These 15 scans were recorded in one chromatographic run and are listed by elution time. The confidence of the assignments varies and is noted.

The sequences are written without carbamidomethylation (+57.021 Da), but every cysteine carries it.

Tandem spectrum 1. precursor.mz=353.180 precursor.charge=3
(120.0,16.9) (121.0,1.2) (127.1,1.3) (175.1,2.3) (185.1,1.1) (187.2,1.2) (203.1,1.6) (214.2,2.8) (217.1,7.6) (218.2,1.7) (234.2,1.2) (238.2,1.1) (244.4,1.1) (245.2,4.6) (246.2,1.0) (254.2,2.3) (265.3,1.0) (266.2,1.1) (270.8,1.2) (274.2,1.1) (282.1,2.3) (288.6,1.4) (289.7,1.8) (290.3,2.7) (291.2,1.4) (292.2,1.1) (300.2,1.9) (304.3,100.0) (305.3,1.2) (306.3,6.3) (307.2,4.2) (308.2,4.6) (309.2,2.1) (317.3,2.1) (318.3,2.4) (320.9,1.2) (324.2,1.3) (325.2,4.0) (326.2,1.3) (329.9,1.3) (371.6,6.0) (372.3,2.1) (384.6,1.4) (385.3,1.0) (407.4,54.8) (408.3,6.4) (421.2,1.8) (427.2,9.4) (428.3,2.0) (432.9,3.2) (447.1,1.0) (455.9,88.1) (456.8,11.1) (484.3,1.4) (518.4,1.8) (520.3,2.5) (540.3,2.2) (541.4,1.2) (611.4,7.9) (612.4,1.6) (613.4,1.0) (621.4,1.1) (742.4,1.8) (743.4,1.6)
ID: FPAMAIHS(+27.99)R
Assignment confidence: moderate
Close rivals: none found
Annotated peaks: 304.3: y8 3+ | 455.9: y8 2+ | 407.4: y7 2+ | 120.0: imm. F | 427.2: y3 | 611.4: y5 | 306.3: y5 2+ | 245.2: b2 | 214.2: y3 2+ | 290.3: y2 | 175.1: y1 | 540.3: y4 | 428.3: y3 isotope | 612.4: y5 isotope

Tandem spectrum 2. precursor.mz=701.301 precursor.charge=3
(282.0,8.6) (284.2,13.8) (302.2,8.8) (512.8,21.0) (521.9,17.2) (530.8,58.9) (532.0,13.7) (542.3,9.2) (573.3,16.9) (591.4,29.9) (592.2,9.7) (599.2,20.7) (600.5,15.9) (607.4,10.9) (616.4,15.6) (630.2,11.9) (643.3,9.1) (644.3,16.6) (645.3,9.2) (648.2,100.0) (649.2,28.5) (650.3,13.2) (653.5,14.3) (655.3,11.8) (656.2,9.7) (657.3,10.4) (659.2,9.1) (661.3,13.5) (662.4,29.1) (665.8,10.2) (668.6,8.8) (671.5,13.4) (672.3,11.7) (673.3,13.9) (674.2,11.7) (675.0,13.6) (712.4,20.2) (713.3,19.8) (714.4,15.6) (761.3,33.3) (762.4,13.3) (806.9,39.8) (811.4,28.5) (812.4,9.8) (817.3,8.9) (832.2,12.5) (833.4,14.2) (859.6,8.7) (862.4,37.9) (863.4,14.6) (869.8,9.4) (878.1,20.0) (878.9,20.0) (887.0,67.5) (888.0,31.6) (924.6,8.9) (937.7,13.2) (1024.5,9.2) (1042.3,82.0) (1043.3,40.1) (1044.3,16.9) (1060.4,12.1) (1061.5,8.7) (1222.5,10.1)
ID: (+27.99)-MGICGEHGGDPTTIGFCHK
Assignment confidence: moderate
Close rivals: none found
Annotated peaks: 648.2: y5 | 1042.3: b10 | 887.0: y16 2+ | 530.8: y9 2+ | 1043.3: b10 isotope | 806.9: y15 2+ | 862.4: y7 | 761.3: y6 | 662.4: b13-H2O 2+ | 649.2: y5 isotope | 512.8: b10-H2O 2+ | 521.9: b10 2+ or y9-H2O 2+ | 863.4: y7 isotope | 284.2: y2 | 671.5: b13 2+ | 762.4: y6 isotope | 1060.4: y9 | 630.2: y5-H2O | 302.2: a3 | 1061.5: y9 isotope

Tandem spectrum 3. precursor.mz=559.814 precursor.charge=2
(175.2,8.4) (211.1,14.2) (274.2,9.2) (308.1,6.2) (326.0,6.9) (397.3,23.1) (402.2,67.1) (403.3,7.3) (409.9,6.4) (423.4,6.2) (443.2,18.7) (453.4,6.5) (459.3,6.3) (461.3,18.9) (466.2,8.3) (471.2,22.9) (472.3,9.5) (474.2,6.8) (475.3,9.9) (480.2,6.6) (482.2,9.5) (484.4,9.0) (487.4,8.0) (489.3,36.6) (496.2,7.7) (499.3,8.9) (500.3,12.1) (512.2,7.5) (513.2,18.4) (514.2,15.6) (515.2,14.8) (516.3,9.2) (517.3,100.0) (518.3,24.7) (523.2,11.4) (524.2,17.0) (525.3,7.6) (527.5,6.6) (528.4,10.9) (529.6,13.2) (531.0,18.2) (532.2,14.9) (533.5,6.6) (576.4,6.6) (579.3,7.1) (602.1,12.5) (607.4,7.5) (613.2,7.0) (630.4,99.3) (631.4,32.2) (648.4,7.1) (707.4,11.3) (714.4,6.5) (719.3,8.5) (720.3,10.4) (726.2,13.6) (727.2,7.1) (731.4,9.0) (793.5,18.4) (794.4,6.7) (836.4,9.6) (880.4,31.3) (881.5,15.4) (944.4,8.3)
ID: (+27.99)-AILYLNEVR
Assignment confidence: strong
Close rivals: none found
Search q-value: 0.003
Annotated peaks: 517.3: y4 | 630.4: y5 | 489.3: b4 | 631.4: y5 isotope | 518.3: y4 isotope | 397.3: y6 2+ | 471.2: b4-H2O | 461.3: a4 | 793.5: y6 | 500.3: y4-NH3 | 472.3: b4-H2O isotope | 274.2: y2 | 175.2: y1 | 944.4: b8 | 403.3: y3 | 794.4: y6 isotope | 308.1: b3-H2O

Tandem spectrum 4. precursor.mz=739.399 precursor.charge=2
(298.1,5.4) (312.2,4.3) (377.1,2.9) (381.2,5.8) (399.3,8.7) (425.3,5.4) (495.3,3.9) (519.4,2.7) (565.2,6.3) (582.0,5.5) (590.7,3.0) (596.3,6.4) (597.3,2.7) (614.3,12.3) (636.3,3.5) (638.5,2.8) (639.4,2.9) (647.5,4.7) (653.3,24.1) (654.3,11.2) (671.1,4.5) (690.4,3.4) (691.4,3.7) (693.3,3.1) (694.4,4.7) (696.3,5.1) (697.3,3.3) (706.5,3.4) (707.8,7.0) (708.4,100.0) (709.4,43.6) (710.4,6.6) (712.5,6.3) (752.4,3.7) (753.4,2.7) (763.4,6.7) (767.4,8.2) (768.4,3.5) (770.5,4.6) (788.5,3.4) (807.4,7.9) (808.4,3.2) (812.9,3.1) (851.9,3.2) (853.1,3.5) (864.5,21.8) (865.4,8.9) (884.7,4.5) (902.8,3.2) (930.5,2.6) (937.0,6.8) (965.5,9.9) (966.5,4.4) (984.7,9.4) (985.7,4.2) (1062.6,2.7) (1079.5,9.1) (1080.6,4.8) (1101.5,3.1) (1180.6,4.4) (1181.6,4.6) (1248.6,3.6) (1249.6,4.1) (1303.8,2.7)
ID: (+27.99)-GVLTNTGVPWLHR
Assignment confidence: strong
Close rivals: none found
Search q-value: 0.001
Annotated peaks: 708.4: y5 | 709.4: y5 isotope | 653.3: b7-H2O | 864.5: y7 | 614.3: b6 | 965.5: y8 | 1079.5: y9 | 865.4: y7 isotope | 399.3: b4 | 807.4: y6 | 596.3: b6-H2O | 381.2: b4-H2O | 298.1: b3 | 425.3: y3 | 1080.6: y9 isotope | 647.5: y11 2+ | 770.5: b8 | 966.5: y8 isotope | 1180.6: y10 | 312.2: y2 | 495.3: b5-H2O | 752.4: b8-H2O | 691.4: y5-NH3 | 690.4: y5-H2O | 808.4: y6 isotope | 1062.6: y9-NH3 | 1303.8: b12

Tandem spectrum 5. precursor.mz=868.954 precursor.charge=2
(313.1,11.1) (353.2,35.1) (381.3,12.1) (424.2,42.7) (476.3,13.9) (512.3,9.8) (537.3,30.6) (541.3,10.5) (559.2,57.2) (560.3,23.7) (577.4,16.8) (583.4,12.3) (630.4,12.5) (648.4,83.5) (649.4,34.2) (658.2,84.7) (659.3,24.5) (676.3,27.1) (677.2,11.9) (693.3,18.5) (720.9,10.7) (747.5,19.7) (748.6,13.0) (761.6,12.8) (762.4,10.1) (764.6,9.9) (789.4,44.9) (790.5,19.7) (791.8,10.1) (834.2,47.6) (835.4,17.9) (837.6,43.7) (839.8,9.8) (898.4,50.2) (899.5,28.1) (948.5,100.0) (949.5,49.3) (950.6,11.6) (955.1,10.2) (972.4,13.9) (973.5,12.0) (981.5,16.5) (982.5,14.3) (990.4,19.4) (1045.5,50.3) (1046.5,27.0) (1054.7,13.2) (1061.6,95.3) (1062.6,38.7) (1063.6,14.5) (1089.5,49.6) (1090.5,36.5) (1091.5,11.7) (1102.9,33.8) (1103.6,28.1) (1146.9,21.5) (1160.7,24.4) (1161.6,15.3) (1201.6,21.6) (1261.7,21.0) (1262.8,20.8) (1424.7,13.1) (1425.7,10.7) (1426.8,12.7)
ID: (+27.99)-HFYTVISNVPVASFK
Assignment confidence: strong
Close rivals: none found
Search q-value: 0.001
Annotated peaks: 948.5: y9 | 1061.6: y10 | 658.2: b5-H2O | 648.4: y6 | 559.2: b4-H2O | 1089.5: b9 | 949.5: y9 isotope | 789.4: b6 | 1062.6: y10 isotope | 1090.5: b9 isotope | 649.4: y6 isotope | 676.3: b5 | 659.3: b5-H2O isotope | 1160.7: y11 | 560.3: b4-H2O isotope | 1261.7: y12 | 1262.8: y12 isotope | 747.5: y7 | 790.5: b6 isotope | 990.4: b8 | 577.4: b4 | 1161.6: y11 isotope | 476.3: b3 | 972.4: b8-H2O | 1424.7: y13 | 630.4: y6-H2O | 381.3: y3 | 677.2: b5 isotope | 313.1: b2

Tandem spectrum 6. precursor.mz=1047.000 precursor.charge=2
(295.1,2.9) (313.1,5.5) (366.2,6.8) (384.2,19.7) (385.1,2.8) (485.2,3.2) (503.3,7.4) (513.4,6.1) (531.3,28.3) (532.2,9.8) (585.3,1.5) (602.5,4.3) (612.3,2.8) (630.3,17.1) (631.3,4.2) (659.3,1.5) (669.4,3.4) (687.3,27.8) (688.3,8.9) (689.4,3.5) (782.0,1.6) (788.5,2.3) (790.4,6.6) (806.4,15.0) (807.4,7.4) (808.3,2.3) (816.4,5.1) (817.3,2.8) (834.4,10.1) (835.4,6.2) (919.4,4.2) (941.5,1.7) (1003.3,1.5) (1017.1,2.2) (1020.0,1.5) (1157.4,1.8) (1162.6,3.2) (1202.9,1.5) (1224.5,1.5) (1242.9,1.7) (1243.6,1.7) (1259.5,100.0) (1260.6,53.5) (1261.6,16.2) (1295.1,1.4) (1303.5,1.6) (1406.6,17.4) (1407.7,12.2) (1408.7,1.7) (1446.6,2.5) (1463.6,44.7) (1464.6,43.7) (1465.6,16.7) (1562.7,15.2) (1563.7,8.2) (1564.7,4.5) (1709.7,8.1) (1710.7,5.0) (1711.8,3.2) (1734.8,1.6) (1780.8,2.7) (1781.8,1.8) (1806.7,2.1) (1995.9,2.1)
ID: (+27.99)-HFAFVGFPNEETCVAALR
Assignment confidence: strong
Close rivals: none found
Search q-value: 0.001
Annotated peaks: 1259.5: y11 | 1260.6: y11 isotope | 1463.6: y13 | 1464.6: y13 isotope | 531.3: b4 | 687.3: b6 | 384.2: b3 | 1406.6: y12 | 630.3: b5 | 1562.7: y14 | 806.4: a7 | 1407.7: y12 isotope | 834.4: b7 | 532.2: b4 isotope | 688.3: b6 isotope | 1563.7: y14 isotope | 1709.7: y15 | 503.3: a4 | 366.2: b3-H2O | 790.4: y7 | 835.4: b7 isotope | 513.4: b4-H2O | 313.1: b2 | 816.4: b7-H2O | 1710.7: y15 isotope | 631.3: b5 isotope | 919.4: y8 | 669.4: b6-H2O | 1162.6: y10 | 295.1: b2-H2O | 612.3: b5-H2O | 385.1: b3 isotope | 1780.8: y16 | 1446.6: y13-NH3 | 1781.8: y16 isotope | 1303.5: b11 | 1734.8: b15 | 659.3: a6

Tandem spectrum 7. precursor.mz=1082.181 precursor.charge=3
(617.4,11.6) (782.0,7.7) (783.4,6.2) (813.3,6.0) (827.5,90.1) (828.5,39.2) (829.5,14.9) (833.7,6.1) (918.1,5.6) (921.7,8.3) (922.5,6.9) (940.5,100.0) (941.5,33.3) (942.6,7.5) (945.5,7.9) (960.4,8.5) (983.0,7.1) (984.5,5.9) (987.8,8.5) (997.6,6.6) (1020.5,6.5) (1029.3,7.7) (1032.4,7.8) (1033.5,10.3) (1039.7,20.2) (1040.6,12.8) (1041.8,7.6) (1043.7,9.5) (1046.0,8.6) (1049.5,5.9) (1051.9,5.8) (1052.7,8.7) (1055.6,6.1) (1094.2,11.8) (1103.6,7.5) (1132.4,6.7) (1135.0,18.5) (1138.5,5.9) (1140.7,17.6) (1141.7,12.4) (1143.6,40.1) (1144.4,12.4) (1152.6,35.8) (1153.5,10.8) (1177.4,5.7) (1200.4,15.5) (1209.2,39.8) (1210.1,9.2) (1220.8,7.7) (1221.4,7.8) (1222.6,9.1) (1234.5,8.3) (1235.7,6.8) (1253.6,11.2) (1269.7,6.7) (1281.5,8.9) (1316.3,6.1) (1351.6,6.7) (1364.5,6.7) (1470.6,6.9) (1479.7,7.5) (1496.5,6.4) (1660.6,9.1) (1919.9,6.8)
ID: EGDTFQRGEDVDFYADEETVLPLTVELR isolated at M+1
Assignment confidence: strong
Close rivals: none found
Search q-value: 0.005
Annotated peaks: 940.5: y8 | 827.5: y7 | 1143.6: b20-H2O 2+ | 1209.2: b21 2+ | 828.5: y7 isotope | 1152.6: b20 2+ | 941.5: y8 isotope | 1039.7: y9 | 1140.7: y10 | 1200.4: b21-H2O 2+ or b21-NH3 2+ | 1040.6: y9 isotope | 1141.7: y10 isotope | 1094.2: b19-H2O 2+ | 617.4: y5 | 1043.7: b18-H2O 2+ | 1052.7: b18 2+ | 1046.0: y18-H2O 2+ | 987.8: b17 2+ | 1234.5: b11 | 1479.7: b13-NH3 | 1235.7: b11 isotope | 1269.7: y11 | 1364.5: b24 2+ | 1020.5: b9 | 1496.5: b13

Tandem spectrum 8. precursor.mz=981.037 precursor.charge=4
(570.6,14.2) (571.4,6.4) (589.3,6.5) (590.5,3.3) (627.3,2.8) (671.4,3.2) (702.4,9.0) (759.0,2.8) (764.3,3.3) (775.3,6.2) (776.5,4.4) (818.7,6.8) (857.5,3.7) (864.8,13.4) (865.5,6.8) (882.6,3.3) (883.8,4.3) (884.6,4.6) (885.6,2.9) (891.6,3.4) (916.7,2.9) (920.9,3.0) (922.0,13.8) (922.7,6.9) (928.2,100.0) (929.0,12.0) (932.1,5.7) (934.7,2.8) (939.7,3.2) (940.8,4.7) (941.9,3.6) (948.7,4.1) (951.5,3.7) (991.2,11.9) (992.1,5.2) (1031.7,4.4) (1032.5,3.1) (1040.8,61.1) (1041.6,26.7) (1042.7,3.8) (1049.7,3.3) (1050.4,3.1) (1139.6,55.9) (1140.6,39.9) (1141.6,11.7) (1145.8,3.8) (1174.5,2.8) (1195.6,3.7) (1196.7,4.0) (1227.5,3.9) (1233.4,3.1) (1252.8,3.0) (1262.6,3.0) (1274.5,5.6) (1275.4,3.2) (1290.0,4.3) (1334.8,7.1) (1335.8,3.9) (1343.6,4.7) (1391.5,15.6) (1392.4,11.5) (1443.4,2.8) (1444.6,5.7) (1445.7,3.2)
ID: HPLVVPYVPVVGGHSDITIVPLYSQIPGPLPDESSLK isolated at M+1
Assignment confidence: strong
Close rivals: none found
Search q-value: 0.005
Annotated peaks: 928.2: b26 3+ | 1040.8: b20 2+ | 1139.6: y11 | 1140.6: y11 isotope | 1391.5: b26 2+ | 570.6: y11 2+ | 922.0: b26-H2O 3+ | 991.2: b19 2+ | 1334.8: b25 2+ | 775.3: y7 | 1145.8: b22 2+ | 1252.8: y12

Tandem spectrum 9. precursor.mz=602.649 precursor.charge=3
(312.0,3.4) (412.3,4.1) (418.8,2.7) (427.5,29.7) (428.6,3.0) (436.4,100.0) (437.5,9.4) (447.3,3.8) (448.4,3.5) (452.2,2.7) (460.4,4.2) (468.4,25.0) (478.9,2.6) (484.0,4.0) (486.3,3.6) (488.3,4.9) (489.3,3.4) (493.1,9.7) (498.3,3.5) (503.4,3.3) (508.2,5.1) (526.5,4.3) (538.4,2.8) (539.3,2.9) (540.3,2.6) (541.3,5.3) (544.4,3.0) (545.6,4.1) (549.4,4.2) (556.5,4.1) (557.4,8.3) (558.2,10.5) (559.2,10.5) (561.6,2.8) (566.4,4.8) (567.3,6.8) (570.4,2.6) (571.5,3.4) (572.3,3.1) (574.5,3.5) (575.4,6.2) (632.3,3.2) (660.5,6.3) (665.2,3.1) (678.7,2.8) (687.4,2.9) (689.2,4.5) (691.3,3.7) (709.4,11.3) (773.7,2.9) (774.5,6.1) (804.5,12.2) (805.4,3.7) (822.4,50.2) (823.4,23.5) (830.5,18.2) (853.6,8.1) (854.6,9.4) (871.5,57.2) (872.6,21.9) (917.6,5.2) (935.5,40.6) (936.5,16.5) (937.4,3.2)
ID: PFSDFDLLPNTVEALK
Assignment confidence: very strong
Close rivals: none found
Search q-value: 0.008
Annotated peaks: 436.4: y8 2+ | 871.5: y8 | 822.4: b7 | 935.5: b8 | 427.5: y8-H2O 2+ | 468.4: b8 2+ | 823.4: b7 isotope | 872.6: y8 isotope | 830.5: b15 2+ | 936.5: b8 isotope | 804.5: b7-H2O | 709.4: b6 | 493.1: y9 2+ | 660.5: y6 | 774.5: y7 | 460.4: y4 | 549.4: y10 2+ | 447.3: b4 | 805.4: b7-H2O isotope | 691.3: b6-H2O

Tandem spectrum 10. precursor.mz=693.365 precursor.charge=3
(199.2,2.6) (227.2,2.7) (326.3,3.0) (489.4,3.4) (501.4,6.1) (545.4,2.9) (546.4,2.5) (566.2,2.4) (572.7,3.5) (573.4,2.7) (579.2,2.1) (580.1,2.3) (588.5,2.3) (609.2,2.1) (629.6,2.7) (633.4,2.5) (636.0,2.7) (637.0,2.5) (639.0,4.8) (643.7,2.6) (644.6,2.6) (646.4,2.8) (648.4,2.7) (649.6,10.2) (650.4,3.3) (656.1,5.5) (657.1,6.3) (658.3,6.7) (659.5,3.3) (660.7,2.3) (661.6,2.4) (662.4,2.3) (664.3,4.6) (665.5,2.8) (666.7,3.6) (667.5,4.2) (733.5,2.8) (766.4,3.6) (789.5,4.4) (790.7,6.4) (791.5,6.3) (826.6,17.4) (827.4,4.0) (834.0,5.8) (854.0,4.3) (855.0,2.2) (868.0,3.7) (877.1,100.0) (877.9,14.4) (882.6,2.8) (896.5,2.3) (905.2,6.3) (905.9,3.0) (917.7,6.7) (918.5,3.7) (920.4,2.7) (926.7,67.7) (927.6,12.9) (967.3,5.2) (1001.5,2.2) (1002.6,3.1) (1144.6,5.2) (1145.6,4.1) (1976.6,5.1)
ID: (+42.01)-ALVTASVHLPEEWDDILK
Assignment confidence: very weak
Close rivals: none found
Annotated peaks: 877.1: y15 2+ | 926.7: y16 2+ | 826.6: y14 2+ | 649.6: y17-H2O 3+ | 1144.6: y9 | 789.5: y6 | 1145.6: y9 isotope | 918.5: y7 | 572.7: y9 2+ | 326.3: b3 | 629.6: y10 2+ | 227.2: b2 | 199.2: a2

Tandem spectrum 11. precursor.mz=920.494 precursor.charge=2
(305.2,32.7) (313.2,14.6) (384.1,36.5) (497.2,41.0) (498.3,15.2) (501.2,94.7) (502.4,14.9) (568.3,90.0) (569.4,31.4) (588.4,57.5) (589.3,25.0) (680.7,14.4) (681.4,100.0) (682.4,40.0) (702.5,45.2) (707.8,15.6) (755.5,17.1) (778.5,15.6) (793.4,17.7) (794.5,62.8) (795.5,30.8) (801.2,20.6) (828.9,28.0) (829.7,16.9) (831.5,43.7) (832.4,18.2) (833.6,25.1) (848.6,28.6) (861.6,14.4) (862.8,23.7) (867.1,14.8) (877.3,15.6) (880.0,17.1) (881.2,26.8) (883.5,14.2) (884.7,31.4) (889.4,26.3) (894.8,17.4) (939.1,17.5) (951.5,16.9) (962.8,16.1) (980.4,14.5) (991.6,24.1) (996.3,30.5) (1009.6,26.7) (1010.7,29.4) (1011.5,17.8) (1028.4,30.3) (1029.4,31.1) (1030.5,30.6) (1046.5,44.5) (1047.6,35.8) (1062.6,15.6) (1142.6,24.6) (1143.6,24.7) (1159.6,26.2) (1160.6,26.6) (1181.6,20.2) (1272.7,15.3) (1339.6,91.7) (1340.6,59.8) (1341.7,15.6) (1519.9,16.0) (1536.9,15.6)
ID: (+27.99)-NAVALAILQSENSPVSAK
Assignment confidence: strong
Close rivals: none found
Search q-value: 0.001
Annotated peaks: 681.4: b7 | 501.2: y5 | 1339.6: b13 | 568.3: b6 | 794.5: b8 | 1340.6: b13 isotope | 588.4: y6 | 702.5: y7 | 1046.5: y10 | 831.5: y8 | 497.2: b5 | 682.4: b7 isotope | 384.1: b4 | 1047.6: y10 isotope | 305.2: y3 | 569.4: b6 isotope | 795.5: b8 isotope | 1009.6: b10 | 1159.6: y11 | 589.3: y6 isotope | 1142.6: y11-NH3 | 991.6: b10-H2O | 832.4: y8 isotope | 755.5: y15-H2O 2+ | 1272.7: y12 | 498.3: b5 isotope | 502.4: y5 isotope | 313.2: b3

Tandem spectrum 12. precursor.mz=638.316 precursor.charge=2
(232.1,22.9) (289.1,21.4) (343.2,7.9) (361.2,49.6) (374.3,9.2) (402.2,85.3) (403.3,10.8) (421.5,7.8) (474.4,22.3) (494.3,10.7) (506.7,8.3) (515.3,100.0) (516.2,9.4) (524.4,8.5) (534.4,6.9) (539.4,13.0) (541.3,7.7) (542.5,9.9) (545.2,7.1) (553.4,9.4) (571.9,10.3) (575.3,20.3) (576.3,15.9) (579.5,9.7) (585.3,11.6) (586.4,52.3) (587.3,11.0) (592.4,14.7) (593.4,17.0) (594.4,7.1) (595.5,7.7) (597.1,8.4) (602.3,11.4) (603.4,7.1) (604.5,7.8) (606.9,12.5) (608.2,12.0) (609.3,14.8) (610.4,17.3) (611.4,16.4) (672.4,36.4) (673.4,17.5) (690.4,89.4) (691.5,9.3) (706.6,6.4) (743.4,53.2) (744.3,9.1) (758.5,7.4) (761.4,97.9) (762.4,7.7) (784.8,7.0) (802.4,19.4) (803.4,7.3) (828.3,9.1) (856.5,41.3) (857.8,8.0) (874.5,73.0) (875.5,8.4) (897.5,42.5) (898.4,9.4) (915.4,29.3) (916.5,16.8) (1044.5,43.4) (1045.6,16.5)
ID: (+27.99)-EMILADTLEGR
Assignment confidence: strong
Close rivals: none found
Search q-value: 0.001
Annotated peaks: 515.3: b4 | 761.4: y7 | 690.4: y6 | 402.2: b3 | 874.5: y8 | 586.4: b5 | 361.2: y3 | 1044.5: b9 | 897.5: b8-H2O | 915.4: b8 | 232.1: y2 | 474.4: y4 | 289.1: b2 | 575.3: y5 | 802.4: b7 | 916.5: b8 isotope | 1045.6: b9 isotope | 587.3: b5 isotope | 403.3: b3 isotope | 494.3: y9 2+ | 516.2: b4 isotope | 898.4: b8-H2O isotope | 691.5: y6 isotope | 374.3: a3 | 875.5: y8 isotope | 343.2: y3-H2O | 762.4: y7 isotope | 803.4: b7 isotope

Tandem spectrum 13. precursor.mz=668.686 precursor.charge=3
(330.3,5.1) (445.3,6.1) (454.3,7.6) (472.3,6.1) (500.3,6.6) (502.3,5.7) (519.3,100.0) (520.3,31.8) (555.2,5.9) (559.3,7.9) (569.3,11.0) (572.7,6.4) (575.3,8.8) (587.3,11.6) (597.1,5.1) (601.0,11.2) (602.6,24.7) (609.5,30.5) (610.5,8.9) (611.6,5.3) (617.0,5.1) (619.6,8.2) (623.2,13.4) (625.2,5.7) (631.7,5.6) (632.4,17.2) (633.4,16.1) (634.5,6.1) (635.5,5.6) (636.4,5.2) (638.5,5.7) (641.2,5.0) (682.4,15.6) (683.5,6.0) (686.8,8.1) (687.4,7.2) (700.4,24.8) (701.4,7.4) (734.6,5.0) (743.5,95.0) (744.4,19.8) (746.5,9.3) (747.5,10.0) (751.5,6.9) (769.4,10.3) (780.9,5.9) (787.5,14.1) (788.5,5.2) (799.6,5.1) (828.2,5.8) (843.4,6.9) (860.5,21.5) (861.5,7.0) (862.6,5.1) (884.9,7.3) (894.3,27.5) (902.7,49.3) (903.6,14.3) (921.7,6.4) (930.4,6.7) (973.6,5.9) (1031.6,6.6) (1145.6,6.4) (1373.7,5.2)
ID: SIN(+0.98)GVDISPFINNLPFQK
Assignment confidence: strong
Close rivals: none found
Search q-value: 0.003
Annotated peaks: 519.3: y4 | 743.5: b14 2+ | 902.7: y16 2+ | 520.3: y4 isotope | 609.5: y10 2+ | 700.4: b7 | 860.5: y7 | 632.4: y5 | 682.4: b7-H2O | 787.5: b8 | 587.3: b6 | 569.3: b6-H2O | 769.4: b8-H2O | 746.5: y6 | 686.8: b13 2+ | 559.3: a6 | 454.3: b5-H2O | 701.4: b7 isotope | 861.5: y7 isotope | 1031.6: b10 | 472.3: b5 | 973.6: y8 | 502.3: y4-NH3 | 788.5: b8 isotope | 734.6: b14-H2O 2+

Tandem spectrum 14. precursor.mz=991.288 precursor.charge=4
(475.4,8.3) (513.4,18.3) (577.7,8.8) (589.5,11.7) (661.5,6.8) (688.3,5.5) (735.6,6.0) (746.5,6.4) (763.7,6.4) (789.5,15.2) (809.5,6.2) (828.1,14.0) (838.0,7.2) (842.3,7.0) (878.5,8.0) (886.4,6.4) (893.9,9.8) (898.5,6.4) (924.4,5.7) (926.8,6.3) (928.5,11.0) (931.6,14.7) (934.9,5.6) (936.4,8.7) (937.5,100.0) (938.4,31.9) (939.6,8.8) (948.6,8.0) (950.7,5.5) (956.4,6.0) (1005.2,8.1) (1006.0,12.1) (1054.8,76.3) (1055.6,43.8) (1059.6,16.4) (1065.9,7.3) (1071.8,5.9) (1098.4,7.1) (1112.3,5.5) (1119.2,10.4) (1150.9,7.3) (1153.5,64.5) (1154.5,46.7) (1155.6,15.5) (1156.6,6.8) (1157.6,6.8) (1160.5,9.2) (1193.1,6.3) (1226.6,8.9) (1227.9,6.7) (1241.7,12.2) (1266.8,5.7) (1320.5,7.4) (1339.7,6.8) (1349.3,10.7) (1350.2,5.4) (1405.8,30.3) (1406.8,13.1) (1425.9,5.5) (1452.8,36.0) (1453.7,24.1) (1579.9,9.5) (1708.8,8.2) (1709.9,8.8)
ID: no reliable match

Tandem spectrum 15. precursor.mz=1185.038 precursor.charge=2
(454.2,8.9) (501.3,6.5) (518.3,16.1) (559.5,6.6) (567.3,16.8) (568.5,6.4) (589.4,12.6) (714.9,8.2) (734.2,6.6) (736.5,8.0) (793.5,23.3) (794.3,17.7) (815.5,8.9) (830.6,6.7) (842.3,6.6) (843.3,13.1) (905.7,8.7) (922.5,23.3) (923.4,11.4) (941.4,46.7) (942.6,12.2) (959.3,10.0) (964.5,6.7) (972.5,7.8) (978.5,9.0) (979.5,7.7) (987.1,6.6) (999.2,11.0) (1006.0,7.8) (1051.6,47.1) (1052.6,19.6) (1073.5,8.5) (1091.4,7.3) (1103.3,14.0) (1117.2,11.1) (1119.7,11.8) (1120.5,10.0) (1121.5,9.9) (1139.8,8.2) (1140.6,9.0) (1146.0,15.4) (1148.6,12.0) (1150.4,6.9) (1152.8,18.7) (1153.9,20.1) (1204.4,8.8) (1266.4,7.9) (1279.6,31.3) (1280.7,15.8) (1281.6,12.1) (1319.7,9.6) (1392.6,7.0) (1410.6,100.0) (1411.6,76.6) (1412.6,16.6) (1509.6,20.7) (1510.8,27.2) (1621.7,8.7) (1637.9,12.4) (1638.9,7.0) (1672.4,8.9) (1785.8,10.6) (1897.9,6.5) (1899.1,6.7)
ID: EGADVLM(+15.99)QVMLDEEGFAES(+27.99)VR
Assignment confidence: strong
Close rivals: none found
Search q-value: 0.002
Annotated peaks: 1410.6: y12 | 1411.6: y12 isotope | 1051.6: y9 | 941.4: b9-H2O | 1279.6: y11 | 922.5: y8 | 793.5: y7 | 1509.6: y13 | 1052.6: y9 isotope | 567.3: b6-H2O | 518.3: y4 | 1280.7: y11 isotope | 843.3: b8-NH3 | 589.4: y5 | 1637.9: y14 | 1148.6: y10-H2O | 923.4: y8 isotope | 999.2: y17 2+ | 959.3: b9 | 454.2: b5-H2O | 1073.5: b10-NH3 | 736.5: y6 | 1392.6: y12-H2O | 1638.9: y14 isotope | 1899.1: y16 isotope | 842.3: b8-H2O | 501.3: y4-NH3 | 1897.9: y16 | 568.5: b6-H2O isotope

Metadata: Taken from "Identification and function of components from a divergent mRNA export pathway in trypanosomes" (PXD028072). Source species: Trypanosoma cruzi Dm28c. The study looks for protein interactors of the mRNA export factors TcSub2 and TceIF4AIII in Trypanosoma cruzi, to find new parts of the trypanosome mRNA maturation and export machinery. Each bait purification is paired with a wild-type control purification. The sample: strain: Dm28c; treatment: pull-down bait TcSub2. Protease for the digest: trypsin. Acquired on LTQ Orbitrap XL ETD. Fragment tolerance: 0.5 m/z.